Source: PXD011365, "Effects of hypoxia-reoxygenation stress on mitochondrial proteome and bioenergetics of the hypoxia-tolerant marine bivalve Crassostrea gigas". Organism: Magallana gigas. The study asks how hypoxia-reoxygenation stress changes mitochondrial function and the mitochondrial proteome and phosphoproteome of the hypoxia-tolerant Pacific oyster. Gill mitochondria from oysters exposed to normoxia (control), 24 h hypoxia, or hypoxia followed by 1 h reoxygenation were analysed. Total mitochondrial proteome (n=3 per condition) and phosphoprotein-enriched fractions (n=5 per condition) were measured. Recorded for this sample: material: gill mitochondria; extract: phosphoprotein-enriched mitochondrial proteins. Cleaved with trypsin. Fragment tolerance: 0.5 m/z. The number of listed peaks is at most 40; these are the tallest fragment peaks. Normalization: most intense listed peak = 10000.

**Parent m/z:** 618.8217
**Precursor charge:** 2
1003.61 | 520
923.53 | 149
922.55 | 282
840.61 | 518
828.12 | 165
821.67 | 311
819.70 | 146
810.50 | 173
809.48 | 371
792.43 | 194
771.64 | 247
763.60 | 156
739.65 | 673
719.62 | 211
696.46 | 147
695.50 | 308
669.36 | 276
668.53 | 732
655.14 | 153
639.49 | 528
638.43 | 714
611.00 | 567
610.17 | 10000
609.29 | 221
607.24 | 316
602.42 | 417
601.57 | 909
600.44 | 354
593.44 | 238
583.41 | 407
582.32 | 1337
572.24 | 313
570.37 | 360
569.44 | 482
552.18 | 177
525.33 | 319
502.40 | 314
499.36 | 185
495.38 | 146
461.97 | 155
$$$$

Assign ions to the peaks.
mz,ion
610.17,prec-H2O++
582.32,y5
638.43,b5-NH3
583.41,y5 isotope
809.48,y7
525.33,b4-NH3
695.50,y6
922.55,y8
810.50,y7 isotope
923.53,y8 isotope
696.46,y6 isotope

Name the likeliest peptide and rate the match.
* QWLNISNYAK, near certain